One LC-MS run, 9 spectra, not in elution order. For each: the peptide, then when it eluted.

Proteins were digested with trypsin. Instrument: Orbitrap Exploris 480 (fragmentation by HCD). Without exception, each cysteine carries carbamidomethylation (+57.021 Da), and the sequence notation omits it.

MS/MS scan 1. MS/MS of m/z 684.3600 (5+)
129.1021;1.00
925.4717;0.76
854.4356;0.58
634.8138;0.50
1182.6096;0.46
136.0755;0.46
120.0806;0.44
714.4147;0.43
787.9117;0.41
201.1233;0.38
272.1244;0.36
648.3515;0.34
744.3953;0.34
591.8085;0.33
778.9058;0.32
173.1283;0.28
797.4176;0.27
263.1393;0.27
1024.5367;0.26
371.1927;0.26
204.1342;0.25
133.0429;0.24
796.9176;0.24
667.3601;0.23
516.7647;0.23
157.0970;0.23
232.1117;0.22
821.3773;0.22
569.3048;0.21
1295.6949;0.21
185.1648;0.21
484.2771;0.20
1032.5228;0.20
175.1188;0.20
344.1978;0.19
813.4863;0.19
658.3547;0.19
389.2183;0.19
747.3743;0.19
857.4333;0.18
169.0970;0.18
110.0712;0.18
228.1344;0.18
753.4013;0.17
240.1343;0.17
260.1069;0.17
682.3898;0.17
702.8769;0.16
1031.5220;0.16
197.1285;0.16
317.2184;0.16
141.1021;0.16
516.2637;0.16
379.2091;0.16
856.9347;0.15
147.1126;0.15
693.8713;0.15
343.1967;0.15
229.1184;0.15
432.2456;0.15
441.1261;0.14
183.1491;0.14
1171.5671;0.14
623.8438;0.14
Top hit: GVDVLKPHLTGESATSLGTCVIGTVAGDLHDIGK 99%
Assigned peaks: 147.1126 is y1 | 204.1342 is y2 | 317.2184 is y3 | 432.2456 is y4 | 569.3048 is y5 | 682.3898 is y6 | 228.1344 is y6 3+ | 797.4176 is y7 | 854.4356 is y8 | 925.4717 is y9 | 1024.5367 is y10 | 1182.6096 is y12 | 591.8085 is y12 2+ | 1295.6949 is y13 | 648.3515 is y13 2+ | 856.9347 is y17 2+ | 157.0970 is b2 | 272.1244 is b3 | 371.1927 is b4 | 484.2771 is b5 | 623.8438 is b12 2+ | 667.3601 is b13 2+ | 702.8769 is b14 2+ | 753.4013 is b15 2+ | 796.9176 is b16 2+ | 658.3547 is b13-H2O 2+ | 693.8713 is b14-H2O 2+ | 744.3953 is b15-H2O 2+ | 787.9117 is b16-H2O 2+ | 129.1021 is a2 | 343.1967 is a4 | 173.1283 is internal SL-CO | 201.1233 is internal SL | 229.1184 is internal DL | 232.1117 is internal CV-CO | 260.1069 is internal CV | 110.0712 is immonium H | 133.0429 is immonium C(cam) | 857.4333 is y17 2+ isotope
Eluted at 70.1 min

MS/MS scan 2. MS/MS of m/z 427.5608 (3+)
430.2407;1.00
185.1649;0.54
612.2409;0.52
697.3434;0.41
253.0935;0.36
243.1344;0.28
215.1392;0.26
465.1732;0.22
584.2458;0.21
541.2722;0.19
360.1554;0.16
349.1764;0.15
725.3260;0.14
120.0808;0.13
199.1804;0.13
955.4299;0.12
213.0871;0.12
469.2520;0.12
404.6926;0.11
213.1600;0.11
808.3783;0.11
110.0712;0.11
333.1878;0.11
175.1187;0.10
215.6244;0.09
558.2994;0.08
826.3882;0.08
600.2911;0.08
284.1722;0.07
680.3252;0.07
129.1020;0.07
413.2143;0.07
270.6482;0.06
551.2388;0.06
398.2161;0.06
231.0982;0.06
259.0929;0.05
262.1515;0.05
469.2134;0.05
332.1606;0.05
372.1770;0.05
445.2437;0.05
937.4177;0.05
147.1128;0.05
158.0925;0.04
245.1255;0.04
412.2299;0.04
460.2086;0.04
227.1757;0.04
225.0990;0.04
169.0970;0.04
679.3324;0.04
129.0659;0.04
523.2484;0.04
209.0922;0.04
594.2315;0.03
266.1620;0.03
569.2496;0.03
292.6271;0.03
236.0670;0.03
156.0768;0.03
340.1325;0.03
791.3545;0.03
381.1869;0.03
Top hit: VIIEEPMANHK 99%
Assigned peaks: 147.1128 is y1 | 284.1722 is y2 | 398.2161 is y3 | 469.2520 is y4 | 600.2911 is y5 | 697.3434 is y6 | 349.1764 is y6 2+ | 826.3882 is y7 | 955.4299 is y8 | 213.1600 is b2 | 129.1020 is y1-H2O | 266.1620 is y2-H2O | 381.1869 is y3-NH3 | 680.3252 is y6-NH3 | 808.3783 is y7-H2O | 404.6926 is y7-H2O 2+ | 937.4177 is y8-H2O | 469.2134 is y8-H2O 2+ | 185.1649 is a2 | 372.1770 is internal IEE | 551.2388 is internal PMANH | 110.0712 is immonium H
Probable second peptide in the scan: DHPDFIQPASR, 3+, precursor 428.21. Ions: 175.1187 is y1 | 253.0935 is b2 | 262.1515 is y2 | 333.1878 is y3 | 430.2407 is y4 | 465.1732 is b4 | 558.2994 is y5 | 612.2409 is b5 | 725.3260 is b6
Eluted at 47.1 min

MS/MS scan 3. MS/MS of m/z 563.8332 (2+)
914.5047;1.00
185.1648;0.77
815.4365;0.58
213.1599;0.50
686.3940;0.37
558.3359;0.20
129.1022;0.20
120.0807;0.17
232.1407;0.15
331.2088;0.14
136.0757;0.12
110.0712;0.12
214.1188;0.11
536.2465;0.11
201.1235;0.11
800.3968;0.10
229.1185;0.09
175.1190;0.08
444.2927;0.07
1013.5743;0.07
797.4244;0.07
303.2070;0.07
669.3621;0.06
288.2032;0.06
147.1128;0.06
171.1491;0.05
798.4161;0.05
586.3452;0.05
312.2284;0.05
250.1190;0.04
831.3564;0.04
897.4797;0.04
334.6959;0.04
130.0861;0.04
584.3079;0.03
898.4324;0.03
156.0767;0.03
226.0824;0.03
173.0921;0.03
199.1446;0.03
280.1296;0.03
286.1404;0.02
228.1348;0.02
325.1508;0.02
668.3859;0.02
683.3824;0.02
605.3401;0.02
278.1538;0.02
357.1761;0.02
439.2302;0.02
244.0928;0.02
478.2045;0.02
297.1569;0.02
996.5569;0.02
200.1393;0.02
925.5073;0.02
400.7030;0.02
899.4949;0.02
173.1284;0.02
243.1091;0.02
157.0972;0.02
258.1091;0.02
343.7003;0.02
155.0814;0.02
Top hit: LVVEQNIVGR 99%
Assigned peaks: 175.1190 is y1 | 232.1407 is y2 | 331.2088 is y3 | 444.2927 is y4 | 558.3359 is y5 | 686.3940 is y6 | 343.7003 is y6 2+ | 815.4365 is y7 | 914.5047 is y8 | 1013.5743 is y9 | 213.1599 is b2 | 312.2284 is b3 | 669.3621 is y6-NH3 | 797.4244 is y7-H2O | 798.4161 is y7-NH3 | 897.4797 is y8-NH3 | 185.1648 is a2 | 129.1022 is internal VG-CO | 157.0972 is internal VG | 171.1491 is internal VV-CO | 199.1446 is internal VV | 200.1393 is internal NI-CO | 201.1235 is internal VE-CO | 228.1348 is internal NI | 229.1185 is internal VE | 243.1091 is internal QN | 258.1091 is internal EQ | 357.1761 is internal VEQ
Eluted at 52.5 min

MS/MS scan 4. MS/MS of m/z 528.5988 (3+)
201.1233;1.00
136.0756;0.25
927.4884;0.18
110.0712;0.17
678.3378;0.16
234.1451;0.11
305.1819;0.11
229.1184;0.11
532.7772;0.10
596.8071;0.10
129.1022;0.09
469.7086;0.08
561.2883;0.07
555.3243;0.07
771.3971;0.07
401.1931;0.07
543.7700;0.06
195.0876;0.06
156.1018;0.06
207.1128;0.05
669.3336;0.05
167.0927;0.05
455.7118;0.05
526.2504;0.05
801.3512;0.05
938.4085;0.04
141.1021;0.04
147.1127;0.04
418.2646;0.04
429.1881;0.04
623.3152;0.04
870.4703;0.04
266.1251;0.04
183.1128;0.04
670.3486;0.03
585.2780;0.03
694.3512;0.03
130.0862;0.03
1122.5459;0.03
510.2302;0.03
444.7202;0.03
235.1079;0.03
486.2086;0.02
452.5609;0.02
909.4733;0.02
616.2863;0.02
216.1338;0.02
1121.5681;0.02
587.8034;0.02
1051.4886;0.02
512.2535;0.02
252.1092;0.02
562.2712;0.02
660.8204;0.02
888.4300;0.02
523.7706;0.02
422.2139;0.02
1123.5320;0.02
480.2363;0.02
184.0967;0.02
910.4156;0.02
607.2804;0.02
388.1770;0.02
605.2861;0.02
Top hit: DIYAGHGVTDHLASK 99%
Assigned peaks: 147.1127 is y1 | 234.1451 is y2 | 305.1819 is y3 | 418.2646 is y4 | 555.3243 is y5 | 670.3486 is y6 | 771.3971 is y7 | 870.4703 is y8 | 927.4884 is y9 | 532.7772 is y10 2+ | 1121.5681 is y11 | 561.2883 is y11 2+ | 596.8071 is y12 2+ | 678.3378 is y13 2+ | 452.5609 is y13 3+ | 229.1184 is b2 | 129.1022 is y1-H2O | 130.0862 is y1-NH3 | 216.1338 is y2-H2O | 909.4733 is y9-H2O | 523.7706 is y10-H2O 2+ | 587.8034 is y12-H2O 2+ | 669.3336 is y13-H2O 2+ | 201.1233 is a2 | 167.0927 is internal GH-CO | 195.0876 is internal GH | 207.1128 is internal YA-CO | 235.1079 is internal YA | 252.1092 is internal GHG | 266.1251 is internal AGH | 429.1881 is internal YAGH | 110.0712 is immonium H | 136.0756 is immonium Y
Eluted at 45.5 min

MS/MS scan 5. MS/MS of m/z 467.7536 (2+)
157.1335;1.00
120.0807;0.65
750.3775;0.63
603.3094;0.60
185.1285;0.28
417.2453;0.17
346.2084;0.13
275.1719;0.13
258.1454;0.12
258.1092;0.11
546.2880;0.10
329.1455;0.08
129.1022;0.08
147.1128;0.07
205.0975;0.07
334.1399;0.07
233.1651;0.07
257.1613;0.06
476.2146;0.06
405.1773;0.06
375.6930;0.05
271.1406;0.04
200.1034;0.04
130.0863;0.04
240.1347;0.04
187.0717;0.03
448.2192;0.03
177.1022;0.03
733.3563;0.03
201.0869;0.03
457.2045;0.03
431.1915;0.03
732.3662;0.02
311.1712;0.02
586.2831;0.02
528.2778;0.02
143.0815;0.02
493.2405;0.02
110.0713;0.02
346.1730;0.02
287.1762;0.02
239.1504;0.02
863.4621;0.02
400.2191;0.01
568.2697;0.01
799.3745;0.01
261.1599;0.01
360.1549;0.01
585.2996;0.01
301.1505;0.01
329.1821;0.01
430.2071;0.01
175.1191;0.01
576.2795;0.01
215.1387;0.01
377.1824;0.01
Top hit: ALFGEAAQK 99%
Assigned peaks: 147.1128 is y1 | 275.1719 is y2 | 346.2084 is y3 | 417.2453 is y4 | 546.2880 is y5 | 603.3094 is y6 | 750.3775 is y7 | 375.6930 is y7 2+ | 863.4621 is y8 | 185.1285 is b2 | 129.1022 is y1-H2O | 130.0863 is y1-NH3 | 257.1613 is y2-H2O | 258.1454 is y2-NH3 | 329.1821 is y3-NH3 | 400.2191 is y4-NH3 | 528.2778 is y5-H2O | 585.2996 is y6-H2O | 586.2831 is y6-NH3 | 732.3662 is y7-H2O | 733.3563 is y7-NH3 | 157.1335 is a2 | 143.0815 is internal AA | 177.1022 is internal FG-CO | 187.0717 is internal GE | 200.1034 is internal AQ | 201.0869 is internal EA | 205.0975 is internal FG | 233.1651 is internal LF-CO | 258.1092 is internal GEA | 261.1599 is internal LF | 271.1406 is internal AAQ | 329.1455 is internal GEAA | 334.1399 is internal FGE | 405.1773 is internal FGEA | 120.0807 is immonium F
Eluted at 47.4 min

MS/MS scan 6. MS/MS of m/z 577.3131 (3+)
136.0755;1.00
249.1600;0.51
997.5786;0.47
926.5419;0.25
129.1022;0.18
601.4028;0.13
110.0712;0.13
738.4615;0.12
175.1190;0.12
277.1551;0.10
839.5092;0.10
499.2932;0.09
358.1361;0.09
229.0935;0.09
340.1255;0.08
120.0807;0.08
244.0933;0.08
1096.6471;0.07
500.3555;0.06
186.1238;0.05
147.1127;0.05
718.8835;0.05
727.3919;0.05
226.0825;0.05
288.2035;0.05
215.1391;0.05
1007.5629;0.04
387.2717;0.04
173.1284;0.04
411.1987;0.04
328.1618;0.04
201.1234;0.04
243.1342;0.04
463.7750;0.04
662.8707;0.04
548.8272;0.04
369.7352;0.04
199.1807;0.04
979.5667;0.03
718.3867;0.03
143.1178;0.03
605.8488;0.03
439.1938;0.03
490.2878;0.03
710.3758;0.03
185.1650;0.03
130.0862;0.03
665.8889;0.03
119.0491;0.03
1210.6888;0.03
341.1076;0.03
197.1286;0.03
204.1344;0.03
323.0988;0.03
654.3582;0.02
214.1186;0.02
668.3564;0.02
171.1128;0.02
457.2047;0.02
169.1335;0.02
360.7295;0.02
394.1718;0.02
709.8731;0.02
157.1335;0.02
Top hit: YLENNVASTHTLVLR 99%
Assigned peaks: 175.1190 is y1 | 288.2035 is y2 | 387.2717 is y3 | 500.3555 is y4 | 601.4028 is y5 | 738.4615 is y6 | 369.7352 is y6 2+ | 839.5092 is y7 | 926.5419 is y8 | 463.7750 is y8 2+ | 997.5786 is y9 | 499.2932 is y9 2+ | 1096.6471 is y10 | 548.8272 is y10 2+ | 1210.6888 is y11 | 605.8488 is y11 2+ | 662.8707 is y12 2+ | 727.3919 is y13 2+ | 277.1551 is b2 | 360.7295 is y6-H2O 2+ | 979.5667 is y9-H2O | 490.2878 is y9-H2O 2+ | 654.3582 is y12-NH3 2+ | 718.3867 is y13-H2O 2+ | 718.8835 is y13-NH3 2+ | 249.1600 is a2 | 143.1178 is internal VA-CO | 171.1128 is internal VA | 186.1238 is internal NV-CO | 197.1286 is internal TL-H2O | 214.1186 is internal NV | 215.1391 is internal TL | 226.0825 is internal EN-H2O | 229.0935 is internal NN | 243.1342 is internal LE | 244.0933 is internal EN | 328.1618 is internal NNV | 340.1255 is internal ENN-H2O | 358.1361 is internal ENN | 457.2047 is internal ENNV | 110.0712 is immonium H | 136.0755 is immonium Y
Eluted at 54.2 min

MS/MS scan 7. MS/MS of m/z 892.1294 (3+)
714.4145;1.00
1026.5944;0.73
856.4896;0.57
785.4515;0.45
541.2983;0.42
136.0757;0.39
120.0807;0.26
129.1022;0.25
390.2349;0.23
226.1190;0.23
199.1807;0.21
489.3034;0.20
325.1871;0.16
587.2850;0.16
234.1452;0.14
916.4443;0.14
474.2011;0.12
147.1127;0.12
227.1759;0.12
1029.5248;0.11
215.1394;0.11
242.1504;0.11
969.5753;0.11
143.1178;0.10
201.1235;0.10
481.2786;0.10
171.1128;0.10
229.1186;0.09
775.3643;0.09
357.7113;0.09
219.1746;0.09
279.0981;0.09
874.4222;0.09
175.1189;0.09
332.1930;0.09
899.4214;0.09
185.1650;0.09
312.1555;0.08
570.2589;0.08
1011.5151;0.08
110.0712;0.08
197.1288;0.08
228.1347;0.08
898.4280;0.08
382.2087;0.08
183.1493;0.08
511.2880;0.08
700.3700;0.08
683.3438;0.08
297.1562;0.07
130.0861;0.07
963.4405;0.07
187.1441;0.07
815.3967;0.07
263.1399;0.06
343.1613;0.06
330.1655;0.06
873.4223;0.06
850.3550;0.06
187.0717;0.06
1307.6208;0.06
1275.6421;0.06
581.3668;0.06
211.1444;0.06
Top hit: LLDNMLDTLYDANGVGLAAPQVGVSK 99%
Assigned peaks: 147.1127 is y1 | 234.1452 is y2 | 390.2349 is y4 | 489.3034 is y5 | 714.4145 is y7 | 357.7113 is y7 2+ | 785.4515 is y8 | 856.4896 is y9 | 969.5753 is y10 | 1026.5944 is y11 | 227.1759 is b2 | 587.2850 is b5 | 700.3700 is b6 | 815.3967 is b7 | 916.4443 is b8 | 1029.5248 is b9 | 1307.6208 is b11 | 129.1022 is y1-H2O | 130.0861 is y1-NH3 | 570.2589 is b5-NH3 | 683.3438 is b6-NH3 | 898.4280 is b8-H2O | 899.4214 is b8-NH3 | 1011.5151 is b9-H2O | 199.1807 is a2 | 143.1178 is internal GL-CO | 171.1128 is internal GL | 187.0717 is internal DA | 187.1441 is internal TL-CO | 197.1288 is internal TL-H2O | 201.1235 is internal LD-CO | 215.1394 is internal TL | 226.1190 is internal PQ | 228.1347 is internal QV | 229.1186 is internal LD | 242.1504 is internal GLA | 279.0981 is internal YD | 297.1562 is internal APQ | 312.1555 is internal LDT-H2O | 325.1871 is internal PQV | 330.1655 is internal LDT | 343.1613 is internal LDN | 382.2087 is internal PQVG | 474.2011 is internal LDNM | 481.2786 is internal PQVGV | 136.0757 is immonium Y
Eluted at 74.1 min

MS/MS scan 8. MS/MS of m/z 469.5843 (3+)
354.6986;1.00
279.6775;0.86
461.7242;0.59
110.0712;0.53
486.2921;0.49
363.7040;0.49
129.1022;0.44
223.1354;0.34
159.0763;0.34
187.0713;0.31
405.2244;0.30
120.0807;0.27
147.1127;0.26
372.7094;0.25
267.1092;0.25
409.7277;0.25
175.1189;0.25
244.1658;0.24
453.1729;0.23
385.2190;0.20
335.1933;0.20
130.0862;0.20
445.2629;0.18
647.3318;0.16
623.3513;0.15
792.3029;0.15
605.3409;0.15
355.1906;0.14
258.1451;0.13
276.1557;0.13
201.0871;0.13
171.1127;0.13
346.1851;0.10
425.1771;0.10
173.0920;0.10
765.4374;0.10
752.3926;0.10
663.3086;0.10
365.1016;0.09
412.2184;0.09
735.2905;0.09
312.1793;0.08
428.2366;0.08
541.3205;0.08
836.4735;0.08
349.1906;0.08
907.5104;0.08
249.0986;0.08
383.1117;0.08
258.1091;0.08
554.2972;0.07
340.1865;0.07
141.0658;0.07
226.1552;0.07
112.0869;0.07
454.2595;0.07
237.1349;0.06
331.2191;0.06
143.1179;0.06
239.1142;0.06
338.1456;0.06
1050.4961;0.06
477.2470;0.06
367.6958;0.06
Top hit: LGEAEAAGHQAKPK 99%
Assigned peaks: 147.1127 is y1 | 244.1658 is y2 | 765.4374 is y7 | 836.4735 is y8 | 907.5104 is y9 | 454.2595 is y9 2+ | 554.2972 is y11 2+ | 647.3318 is y13 2+ | 171.1127 is b2 | 129.1022 is y1-H2O | 130.0862 is y1-NH3 | 226.1552 is y2-H2O | 143.1179 is a2 | 110.0712 is immonium H
Eluted at 30.6 min

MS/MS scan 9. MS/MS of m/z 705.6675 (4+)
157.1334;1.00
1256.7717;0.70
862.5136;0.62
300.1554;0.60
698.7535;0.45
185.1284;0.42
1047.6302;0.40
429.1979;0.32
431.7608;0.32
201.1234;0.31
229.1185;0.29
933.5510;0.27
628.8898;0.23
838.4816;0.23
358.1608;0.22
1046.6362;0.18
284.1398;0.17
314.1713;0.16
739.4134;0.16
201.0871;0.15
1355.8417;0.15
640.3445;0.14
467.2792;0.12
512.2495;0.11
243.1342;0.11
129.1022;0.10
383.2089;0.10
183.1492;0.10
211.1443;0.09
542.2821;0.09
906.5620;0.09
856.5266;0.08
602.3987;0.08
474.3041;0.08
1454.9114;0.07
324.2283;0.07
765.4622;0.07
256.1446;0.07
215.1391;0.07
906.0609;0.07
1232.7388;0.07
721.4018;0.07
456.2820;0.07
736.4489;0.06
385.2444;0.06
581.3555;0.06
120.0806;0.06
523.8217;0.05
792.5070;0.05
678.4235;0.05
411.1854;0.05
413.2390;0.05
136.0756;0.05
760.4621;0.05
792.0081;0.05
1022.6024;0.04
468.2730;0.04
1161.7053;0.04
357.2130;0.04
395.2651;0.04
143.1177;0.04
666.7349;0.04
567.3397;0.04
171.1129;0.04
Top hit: ALDLEALPWVEKVVPILAPYKLVSR 99%
Assigned peaks: 474.3041 is y4 | 602.3987 is y5 | 765.4622 is y6 | 862.5136 is y7 | 431.7608 is y7 2+ | 933.5510 is y8 | 467.2792 is y8 2+ | 1046.6362 is y9 | 523.8217 is y9 2+ | 1256.7717 is y11 | 628.8898 is y11 2+ | 1355.8417 is y12 | 678.4235 is y12 2+ | 1454.9114 is y13 | 792.0081 is y14 2+ | 856.5266 is y15 2+ | 906.0609 is y16 2+ | 1047.6302 is y18 2+ | 698.7535 is y18 3+ | 736.4489 is y19 3+ | 185.1284 is b2 | 300.1554 is b3 | 413.2390 is b4 | 542.2821 is b5 | 157.1334 is a2 | 385.2444 is a4 | 183.1492 is internal LP-CO | 201.0871 is internal EA | 201.1234 is internal LD-CO | 211.1443 is internal LP | 215.1391 is internal LE-CO | 229.1185 is internal LD | 243.1342 is internal LE | 256.1446 is internal PW-CO | 284.1398 is internal PW | 314.1713 is internal LEA | 324.2283 is internal PIL | 357.2130 is internal VEK | 358.1608 is internal DLE | 383.2089 is internal PWV | 395.2651 is internal PILA | 429.1979 is internal DLEA | 456.2820 is internal VEKV | 512.2495 is internal PWVE | 640.3445 is internal PWVEK | 739.4134 is internal PWVEKV | 136.0756 is immonium Y | 792.5070 is y14 2+ isotope | 906.5620 is y16 2+ isotope
Eluted at 77.2 min